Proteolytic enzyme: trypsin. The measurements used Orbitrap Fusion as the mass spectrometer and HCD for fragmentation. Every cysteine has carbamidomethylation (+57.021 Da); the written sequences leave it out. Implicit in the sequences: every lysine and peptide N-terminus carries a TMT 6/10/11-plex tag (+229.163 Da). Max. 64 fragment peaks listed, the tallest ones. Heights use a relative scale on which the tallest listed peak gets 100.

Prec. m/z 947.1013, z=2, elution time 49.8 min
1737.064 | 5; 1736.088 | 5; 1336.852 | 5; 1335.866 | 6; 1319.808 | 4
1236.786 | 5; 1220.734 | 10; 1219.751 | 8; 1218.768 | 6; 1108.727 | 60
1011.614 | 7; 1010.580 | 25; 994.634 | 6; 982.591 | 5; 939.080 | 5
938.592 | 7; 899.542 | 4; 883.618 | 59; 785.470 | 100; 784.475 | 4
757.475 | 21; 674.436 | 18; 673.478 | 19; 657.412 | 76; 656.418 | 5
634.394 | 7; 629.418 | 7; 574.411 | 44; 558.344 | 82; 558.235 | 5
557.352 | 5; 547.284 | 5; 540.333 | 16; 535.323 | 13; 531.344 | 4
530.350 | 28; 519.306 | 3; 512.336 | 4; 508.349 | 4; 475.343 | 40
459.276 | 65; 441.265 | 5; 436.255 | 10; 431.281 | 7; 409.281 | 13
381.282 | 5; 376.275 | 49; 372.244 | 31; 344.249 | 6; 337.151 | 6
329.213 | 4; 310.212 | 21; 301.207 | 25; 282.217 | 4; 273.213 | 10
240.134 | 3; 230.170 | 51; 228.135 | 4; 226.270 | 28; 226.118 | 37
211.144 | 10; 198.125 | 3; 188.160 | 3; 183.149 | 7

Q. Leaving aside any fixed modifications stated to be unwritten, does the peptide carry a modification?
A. The answer is no.

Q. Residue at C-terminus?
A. Lysine, written K.

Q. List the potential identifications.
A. AASVVQPQPLVVVK 0.99

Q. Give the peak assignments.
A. 183.149 [PL-CO internal], 198.125 [QP-CO internal], 211.144 [PL internal], 226.118 [QP internal], 228.135 [VQ internal], 230.170 [cleaved tag], 273.213 [a1], 301.207 [b1], 310.212 [PLV internal], 344.249 [a2], 372.244 [b2], 376.275 [y1], 409.281 [PLVV internal], 431.281 [a3], 436.255 [PQPL internal], 441.265 [b3-H2O], 459.276 [b3], 475.343 [y2], 508.349 [PLVVV internal], 530.350 [a4], 535.323 [PQPLV internal], 540.333 [b4-H2O], 558.344 [b4], 574.411 [y3], 629.418 [a5], 634.394 [PQPLVV internal], 657.412 [b5], 673.478 [y4], 757.475 [a6], 785.470 [b6], 883.618 [y6], 938.592 [p-NH3++], 982.591 [a8], 1010.580 [b8], 1108.727 [y8], 1219.751 [y9-NH3], 1236.786 [y9], 1335.866 [y10]